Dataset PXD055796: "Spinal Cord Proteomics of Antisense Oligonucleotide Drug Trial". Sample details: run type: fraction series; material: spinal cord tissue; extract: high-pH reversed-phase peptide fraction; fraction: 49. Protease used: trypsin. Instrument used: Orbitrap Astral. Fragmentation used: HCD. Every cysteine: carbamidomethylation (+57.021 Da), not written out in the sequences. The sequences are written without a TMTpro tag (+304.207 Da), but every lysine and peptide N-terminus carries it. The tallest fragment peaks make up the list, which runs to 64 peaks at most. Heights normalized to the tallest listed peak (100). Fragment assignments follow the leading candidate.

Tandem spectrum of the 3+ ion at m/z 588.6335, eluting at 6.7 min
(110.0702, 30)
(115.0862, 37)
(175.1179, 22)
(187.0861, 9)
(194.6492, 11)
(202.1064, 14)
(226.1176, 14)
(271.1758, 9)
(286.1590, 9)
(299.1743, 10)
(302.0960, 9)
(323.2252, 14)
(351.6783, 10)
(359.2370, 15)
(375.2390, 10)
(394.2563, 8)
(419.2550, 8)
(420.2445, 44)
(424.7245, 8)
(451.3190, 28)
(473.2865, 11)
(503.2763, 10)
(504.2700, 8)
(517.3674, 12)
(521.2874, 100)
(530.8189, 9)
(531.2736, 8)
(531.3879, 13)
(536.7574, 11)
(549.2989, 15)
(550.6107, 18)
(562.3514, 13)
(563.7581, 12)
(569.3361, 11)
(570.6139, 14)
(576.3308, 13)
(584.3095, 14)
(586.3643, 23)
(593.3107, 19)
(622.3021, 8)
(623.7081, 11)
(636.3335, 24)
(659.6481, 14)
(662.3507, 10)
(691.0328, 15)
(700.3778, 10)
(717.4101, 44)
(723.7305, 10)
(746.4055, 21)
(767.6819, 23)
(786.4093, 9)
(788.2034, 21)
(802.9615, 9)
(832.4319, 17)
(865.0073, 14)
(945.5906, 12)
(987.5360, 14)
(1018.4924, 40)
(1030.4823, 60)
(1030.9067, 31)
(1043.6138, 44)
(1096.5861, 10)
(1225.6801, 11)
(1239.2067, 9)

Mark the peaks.
ion	m/z
y1	175.1179
y2-NH3	271.1758
internal GED	302.0960
y3	359.2370
b1	420.2445
y4	473.2865
b2-H2O	503.2763
b2	521.2874
y5-NH3	569.3361
y5	586.3643
y11++	622.3021
y6-NH3	700.3778
y6	717.4101
b4	746.4055
b5-NH3	786.4093
y7	832.4319
y9	1018.4924
b7-NH3	1030.4823

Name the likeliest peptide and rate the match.
DTPQGEDMLNAIR (99%)

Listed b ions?
b1, b2 and b4.

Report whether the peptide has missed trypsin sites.
Missed cleavages: none.

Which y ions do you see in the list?
y1, y3, y4, y5, y6, y7, y9 and y11.